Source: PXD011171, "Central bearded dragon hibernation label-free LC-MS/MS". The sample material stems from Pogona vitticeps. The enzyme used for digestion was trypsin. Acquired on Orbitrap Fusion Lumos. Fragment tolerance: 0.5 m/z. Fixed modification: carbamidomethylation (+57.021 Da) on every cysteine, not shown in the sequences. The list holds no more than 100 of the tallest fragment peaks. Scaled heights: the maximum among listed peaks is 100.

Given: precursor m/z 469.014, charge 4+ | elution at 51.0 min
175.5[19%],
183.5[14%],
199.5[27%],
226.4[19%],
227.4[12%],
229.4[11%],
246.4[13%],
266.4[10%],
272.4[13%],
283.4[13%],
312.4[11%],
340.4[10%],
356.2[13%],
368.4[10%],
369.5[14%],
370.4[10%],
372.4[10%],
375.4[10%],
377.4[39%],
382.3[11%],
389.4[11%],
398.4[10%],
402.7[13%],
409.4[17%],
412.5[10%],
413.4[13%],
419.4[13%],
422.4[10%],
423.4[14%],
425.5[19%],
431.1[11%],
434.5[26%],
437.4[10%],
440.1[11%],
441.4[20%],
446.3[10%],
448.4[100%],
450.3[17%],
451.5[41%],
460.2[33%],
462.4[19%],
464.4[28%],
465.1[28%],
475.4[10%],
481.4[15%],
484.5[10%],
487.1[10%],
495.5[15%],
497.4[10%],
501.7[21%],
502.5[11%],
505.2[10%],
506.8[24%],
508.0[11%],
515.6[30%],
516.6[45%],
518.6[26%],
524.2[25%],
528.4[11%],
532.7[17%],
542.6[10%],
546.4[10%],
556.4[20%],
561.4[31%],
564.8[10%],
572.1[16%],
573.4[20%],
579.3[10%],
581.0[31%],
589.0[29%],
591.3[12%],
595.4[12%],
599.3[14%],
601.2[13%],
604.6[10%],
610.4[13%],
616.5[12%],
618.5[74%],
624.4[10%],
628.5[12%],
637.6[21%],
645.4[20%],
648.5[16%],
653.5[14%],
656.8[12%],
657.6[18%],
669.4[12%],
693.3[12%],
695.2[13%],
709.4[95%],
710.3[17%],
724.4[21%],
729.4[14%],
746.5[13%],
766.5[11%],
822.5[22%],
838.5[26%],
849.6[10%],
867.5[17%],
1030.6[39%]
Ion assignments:
ion	m/z
y2+	246.4
y3+	377.4
y4+	448.4
y5+	561.4
y6+	618.5
y7+	746.5
y8++	422.4
y13++	695.2
b3+	372.4
b5+	556.4
b6+	653.5
b7+	766.5
b8+	867.5
b8++	434.5
b9+	1030.6
b11++	628.5
ID: DKKLAPITYPQGLAMAR
ID confidence: confident
Runners-up: none in contention
PTMs: none
Calculated mass: 1872.0291 Da
Explained intensity: 24%
Bonds covered: 13 of 16
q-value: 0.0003
From protein: Ras-related C3 botulinum toxin substrate 3 (RAC3, A0ABM5FMW3)
Protein positions: 131-147
Protein's organism: Pogona vitticeps
Precursor neutral mass: 1872.027 Da
Residues the ladder does not order: D1-K3, A16-R17